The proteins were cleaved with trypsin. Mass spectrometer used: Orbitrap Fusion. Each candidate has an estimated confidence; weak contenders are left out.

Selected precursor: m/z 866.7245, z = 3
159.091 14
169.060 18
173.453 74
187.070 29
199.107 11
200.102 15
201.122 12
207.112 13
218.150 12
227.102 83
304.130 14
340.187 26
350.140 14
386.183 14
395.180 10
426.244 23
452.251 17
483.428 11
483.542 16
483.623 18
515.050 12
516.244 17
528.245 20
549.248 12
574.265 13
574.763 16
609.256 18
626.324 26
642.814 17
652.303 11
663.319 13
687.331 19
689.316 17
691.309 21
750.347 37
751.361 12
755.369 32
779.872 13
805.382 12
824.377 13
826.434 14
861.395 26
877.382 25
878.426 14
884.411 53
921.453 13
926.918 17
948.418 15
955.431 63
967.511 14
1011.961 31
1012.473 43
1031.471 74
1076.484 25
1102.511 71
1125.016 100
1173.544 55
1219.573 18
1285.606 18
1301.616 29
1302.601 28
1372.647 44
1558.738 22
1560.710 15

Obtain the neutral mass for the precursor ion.
The expression (m/z − 1.00728) × 3 evaluates to 2597.152 Da.

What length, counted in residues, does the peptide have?
Number of residues: 23.

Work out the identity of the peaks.
y2 +AK 218.15
y4 +HA 426.24
y6 +AE 626.32
y7 +E 755.37
y8 +E 884.41
y9 +F 1031.47
y9^2 516.24
y10 +A 1102.51
y11 +A 1173.54
y12 +Q 1301.62
y13 +A 1372.65
y14 +W 1558.74
y14^2 779.87
y15^2 +Y 861.40
y16^2 +M 926.92
y17^2 +G 955.43
y18^2 +I 1011.96
y19^2 +E 1076.48
y20^2 +P 1125.02
y20^3 750.35
b2 +EG 187.07
b3 +Y 350.14
b6 +PEI 689.32
b8 +GM 877.38
y2-NH3 201.12
b2-H2O 169.06
internal PE-CO 199.11
internal AQ 200.10
internal PE 227.10
internal PEI 340.19
internal WAQ 386.18
internal PEIGM 528.25
internal YWAQ 549.25
internal PEIGMY 691.31
W immonium 159.09

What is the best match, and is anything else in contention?
- EGYPEIGMYWAQAAFEEAEHAAK	0.99